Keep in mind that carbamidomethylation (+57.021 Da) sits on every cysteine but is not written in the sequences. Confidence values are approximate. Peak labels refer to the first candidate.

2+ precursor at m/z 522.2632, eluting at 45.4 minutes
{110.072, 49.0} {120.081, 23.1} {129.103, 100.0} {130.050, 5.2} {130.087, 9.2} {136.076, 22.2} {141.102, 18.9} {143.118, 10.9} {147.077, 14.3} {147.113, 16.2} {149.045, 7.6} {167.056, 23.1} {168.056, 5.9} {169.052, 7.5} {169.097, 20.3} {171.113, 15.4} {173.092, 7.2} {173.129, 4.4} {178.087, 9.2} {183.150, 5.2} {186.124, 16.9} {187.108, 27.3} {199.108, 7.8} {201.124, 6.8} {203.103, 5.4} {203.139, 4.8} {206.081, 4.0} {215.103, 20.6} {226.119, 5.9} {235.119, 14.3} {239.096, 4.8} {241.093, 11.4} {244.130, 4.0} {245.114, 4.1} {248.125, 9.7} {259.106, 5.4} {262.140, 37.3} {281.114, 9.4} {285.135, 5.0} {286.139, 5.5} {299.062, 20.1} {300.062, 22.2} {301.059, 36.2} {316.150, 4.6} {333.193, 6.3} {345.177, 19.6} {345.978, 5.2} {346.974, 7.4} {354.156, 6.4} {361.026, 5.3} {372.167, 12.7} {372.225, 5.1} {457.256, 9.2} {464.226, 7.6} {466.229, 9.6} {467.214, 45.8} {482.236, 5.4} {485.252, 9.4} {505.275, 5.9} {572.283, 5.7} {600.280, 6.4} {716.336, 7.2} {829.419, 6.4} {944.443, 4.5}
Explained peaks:
147.08  y(1) +Q
248.13  y(2) +T
345.18  y(3) +P
482.24  y(4) +H
716.34  y(6) +SF
829.42  y(7) +L
944.44  y(8) +D
215.10  b(2) +VD
130.05  y(1)-NH3
464.23  y(4)-H2O
187.11  a(2)
316.15  int. DLS
354.16  int. SFH-H2O
372.17  int. SFH
485.25  int. LSFH
110.07  Imm-H
120.08  Imm-F
Leading candidate: VDLSFHPTQ - probable, 95%
Monoisotopic mass: 1042.5084 Da | Precursor mass error: +3.3 ppm | Share of listed intensity explained: 27% | Cleavages seen: 7 of 8 | From protein: Alpha-2-macroglobulin (A2M, F6QAD8) | Measured neutral mass: 1042.512 Da | Residues the ladder does not order: S4-F5

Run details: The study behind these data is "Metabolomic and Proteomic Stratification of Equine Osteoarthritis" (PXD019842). Sampled organism(s): Equus caballus. Conditions of this sample: material: synovial fluid; extract: ProteoMiner depleted. Enzymatic digestion was performed using trypsin. What were the spectra measured on? Q Exactive.